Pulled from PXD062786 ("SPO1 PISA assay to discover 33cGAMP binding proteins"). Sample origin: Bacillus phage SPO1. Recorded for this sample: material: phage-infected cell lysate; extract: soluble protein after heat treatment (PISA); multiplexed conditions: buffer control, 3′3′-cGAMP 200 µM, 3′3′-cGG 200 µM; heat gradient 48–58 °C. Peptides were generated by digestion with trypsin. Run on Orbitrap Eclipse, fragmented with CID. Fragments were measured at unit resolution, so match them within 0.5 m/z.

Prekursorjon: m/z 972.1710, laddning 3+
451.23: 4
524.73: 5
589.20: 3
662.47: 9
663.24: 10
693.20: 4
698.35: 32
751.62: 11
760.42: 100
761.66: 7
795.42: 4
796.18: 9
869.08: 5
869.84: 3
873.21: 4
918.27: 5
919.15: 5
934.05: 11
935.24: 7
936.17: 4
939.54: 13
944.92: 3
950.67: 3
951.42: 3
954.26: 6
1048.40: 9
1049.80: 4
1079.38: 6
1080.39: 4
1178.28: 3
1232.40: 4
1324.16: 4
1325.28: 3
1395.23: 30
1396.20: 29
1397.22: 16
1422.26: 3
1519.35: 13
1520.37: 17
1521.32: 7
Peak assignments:
* 451.23 = y_1 +K[+304.2071]
* 693.20 = y_3 +NQ
* 1079.38 = y_7
* 1178.28 = y_8 +V
* 663.24 = y_9^2+ +M[+15.9949]
* 1519.35 = y_11 +PP
* 760.42 = y_11^2+
* 796.18 = y_12^2+ +A
* 934.05 = y_14^2+ +EM[+15.9949]
* 1048.40 = b_7
* 1395.23 = b_10 +EM[+15.9949]A
* 698.35 = b_10^2+
* 795.42 = b_12^2+ +PP
* 1232.40 = b_20^2+
* 751.62 = y_11-H2O^2+ or y_11-NH3^2+
* 1080.39 = y_7 13C
* 1396.20 = b_10 13C
Putative IDs:
1) [+304.2071]-DTSVEVIEM[+15.9949]APPM[+15.9949]VDTGLNQK[+304.2071], probability 0.99
PTMs: a TMTpro tag on the N-terminus, oxidation on M9, oxidation on M13 and a TMTpro tag on K21 | Monoisotopic mass: 2913.4961 Da | Explained intensity: 67% | Cleavages seen: 8 of 20 | Stretches of unproven order: D1-I7, E8-M9, D15-L18, N19-Q20